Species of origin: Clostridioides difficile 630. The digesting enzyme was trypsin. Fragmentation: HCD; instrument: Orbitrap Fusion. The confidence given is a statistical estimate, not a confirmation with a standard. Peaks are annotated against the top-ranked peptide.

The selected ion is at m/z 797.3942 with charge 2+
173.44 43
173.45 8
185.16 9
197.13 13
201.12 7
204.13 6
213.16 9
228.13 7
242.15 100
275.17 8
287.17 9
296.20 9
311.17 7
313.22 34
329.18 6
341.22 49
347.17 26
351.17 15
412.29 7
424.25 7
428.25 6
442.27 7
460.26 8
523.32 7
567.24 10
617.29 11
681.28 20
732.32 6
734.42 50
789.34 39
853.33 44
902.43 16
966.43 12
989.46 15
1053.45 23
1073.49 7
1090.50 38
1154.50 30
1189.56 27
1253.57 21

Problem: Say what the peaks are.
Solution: y2 +GK at 204.13, y3 +M(ox) at 351.17, y5 +SE at 567.24, y6 +N at 681.28, y8 +GD at 853.33, y9 +I at 966.43, y10 +S at 1053.45, y11 +T at 1154.50, y12 +V at 1253.57, b3 +GAL at 242.15, b4 +V at 341.22, y3-CH4SO at 287.17, y6-CH4SO at 617.29, y7-CH4SO at 732.32, y8-CH4SO at 789.34, y10-CH4SO at 989.46, y11-CH4SO at 1090.50, y12-CH4SO at 1189.56, b6-H2O at 523.32, a4 at 313.22, internal LV-CO at 185.16, internal VT at 201.12, internal LV at 213.16

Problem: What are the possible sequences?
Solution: GALVVTSIGDNSEM(ox)GK (firm, 99%)

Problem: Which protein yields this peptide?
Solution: P-type Ca(2+) transporter (CD630_16370, Q186J2), residues 223 to 238.

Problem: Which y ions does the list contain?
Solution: y2, y3, y5, y6, y8, y9, y10, y11 and y12.